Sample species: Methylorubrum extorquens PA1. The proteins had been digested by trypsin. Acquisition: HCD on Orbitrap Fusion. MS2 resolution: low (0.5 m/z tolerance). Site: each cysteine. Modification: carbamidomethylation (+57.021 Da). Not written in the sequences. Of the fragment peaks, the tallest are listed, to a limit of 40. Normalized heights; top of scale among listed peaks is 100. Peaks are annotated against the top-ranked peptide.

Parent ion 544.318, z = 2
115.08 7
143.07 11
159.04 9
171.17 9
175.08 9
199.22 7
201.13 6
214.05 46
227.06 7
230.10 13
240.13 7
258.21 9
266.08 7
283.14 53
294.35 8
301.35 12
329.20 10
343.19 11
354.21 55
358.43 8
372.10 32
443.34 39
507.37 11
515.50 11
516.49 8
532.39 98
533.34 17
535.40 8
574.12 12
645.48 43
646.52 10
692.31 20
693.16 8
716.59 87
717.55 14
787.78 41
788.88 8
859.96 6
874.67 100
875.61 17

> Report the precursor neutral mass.
With 1.00728 as the proton mass, (m/z − 1.00728) × 2 = 1086.621 Da.

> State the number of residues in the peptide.
It has 10 residues.

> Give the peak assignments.
874.67 y8, 532.39 y4, 716.59 y6, 354.21 b4-H2O, 283.14 b3-H2O, 214.05 b2, 645.48 y5, 787.78 y7, 443.34 b5, 372.10 b4, 533.34 y4 iso1, 875.61 y8 iso1, 717.55 y6 iso1, 301.35 b3, 515.50 y4-NH3, 646.52 y5 iso1, 175.08 y1, 788.88 y7 iso1, 535.40 precursor-H2O++, 115.08 b1

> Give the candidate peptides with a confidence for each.
#1 (carb)-AVSAALPFIR, 90%

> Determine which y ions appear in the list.
y1, y4, y5, y6, y7 and y8.